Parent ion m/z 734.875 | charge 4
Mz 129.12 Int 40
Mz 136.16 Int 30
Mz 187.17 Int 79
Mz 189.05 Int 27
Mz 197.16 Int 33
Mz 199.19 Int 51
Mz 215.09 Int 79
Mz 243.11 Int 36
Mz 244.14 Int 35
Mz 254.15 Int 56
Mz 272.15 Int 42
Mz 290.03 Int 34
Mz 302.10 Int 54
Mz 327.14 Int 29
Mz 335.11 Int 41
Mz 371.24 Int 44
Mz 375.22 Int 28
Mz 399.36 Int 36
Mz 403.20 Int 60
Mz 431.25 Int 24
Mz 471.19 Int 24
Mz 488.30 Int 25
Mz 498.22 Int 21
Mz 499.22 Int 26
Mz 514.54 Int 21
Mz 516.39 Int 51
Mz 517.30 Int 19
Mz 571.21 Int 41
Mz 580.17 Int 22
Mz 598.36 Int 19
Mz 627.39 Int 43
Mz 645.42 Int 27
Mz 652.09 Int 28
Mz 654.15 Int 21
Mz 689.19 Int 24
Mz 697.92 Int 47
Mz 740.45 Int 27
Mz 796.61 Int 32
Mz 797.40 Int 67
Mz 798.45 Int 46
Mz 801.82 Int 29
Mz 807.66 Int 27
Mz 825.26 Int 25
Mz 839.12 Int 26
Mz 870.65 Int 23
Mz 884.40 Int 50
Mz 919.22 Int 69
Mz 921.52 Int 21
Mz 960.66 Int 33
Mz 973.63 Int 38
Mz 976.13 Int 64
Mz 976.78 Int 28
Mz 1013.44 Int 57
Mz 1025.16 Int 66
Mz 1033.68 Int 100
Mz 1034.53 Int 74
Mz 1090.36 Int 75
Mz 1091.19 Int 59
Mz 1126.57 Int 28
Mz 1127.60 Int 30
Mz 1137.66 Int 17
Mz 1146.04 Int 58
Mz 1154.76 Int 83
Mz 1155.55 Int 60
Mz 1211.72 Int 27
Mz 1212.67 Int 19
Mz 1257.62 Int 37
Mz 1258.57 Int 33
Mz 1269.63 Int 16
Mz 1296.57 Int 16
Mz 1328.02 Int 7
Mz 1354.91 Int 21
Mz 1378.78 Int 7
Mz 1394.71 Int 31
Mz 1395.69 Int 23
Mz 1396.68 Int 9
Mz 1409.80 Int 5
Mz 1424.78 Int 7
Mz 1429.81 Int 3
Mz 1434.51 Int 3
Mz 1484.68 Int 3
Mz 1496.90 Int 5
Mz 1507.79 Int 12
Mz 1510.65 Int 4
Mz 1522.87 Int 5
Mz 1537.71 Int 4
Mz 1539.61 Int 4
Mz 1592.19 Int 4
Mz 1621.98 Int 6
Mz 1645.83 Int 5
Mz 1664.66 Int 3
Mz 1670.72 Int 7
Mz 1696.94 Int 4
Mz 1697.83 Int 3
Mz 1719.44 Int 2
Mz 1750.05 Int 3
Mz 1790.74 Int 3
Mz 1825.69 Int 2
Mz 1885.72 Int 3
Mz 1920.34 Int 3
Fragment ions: 371.24 -> y3; 571.21 -> y5; 797.40 -> y7; 399.36 -> y7++; 884.40 -> y8; 1013.44 -> y9; 1126.57 -> y10; 1257.62 -> y11; 1394.71 -> y12; 697.92 -> y12++; 1507.79 -> y13; 1750.05 -> y15; 919.22 -> y16++; 976.13 -> y17++; 1033.68 -> y18++; 1090.36 -> y19++; 1154.76 -> y20++; 215.09 -> b2; 272.15 -> b3; 403.20 -> b4; 516.39 -> b5; 1429.81 -> b13; 129.12 -> y1-H2O; 197.16 -> b2-H2O; 254.15 -> b3-H2O; 498.22 -> b5-H2O; 499.22 -> b5-NH3; 740.45 -> b7-H2O; 187.17 -> a2; 375.22 -> a4; 488.30 -> a5; 801.82 -> y14-H2O++ or y21-H2O+++; 517.30 -> b5 isotope; 1258.57 -> y11 isotope
Possible peptides:
1. ITGMLLEIDNSELLHMLESPESLHSK | 0.99
Mods: none | Share of listed intensity explained: 50% | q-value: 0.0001 | Residues whose order the peaks leave open: I1-T2, E12-L13, P20-E21, S22-L23, H24-K26

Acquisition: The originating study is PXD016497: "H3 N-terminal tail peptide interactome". Organism(s): Xenopus laevis. Sample conditions: material: egg extract; extract: biotinylated H3.3 N-terminal tail peptide pull-down, streptavidin beads. Enzyme used for proteolysis: trypsin. For these measurements the instrument was Orbitrap Fusion and fragmentation was done by HCD. Fragments were measured at unit resolution, so match them within 0.5 m/z.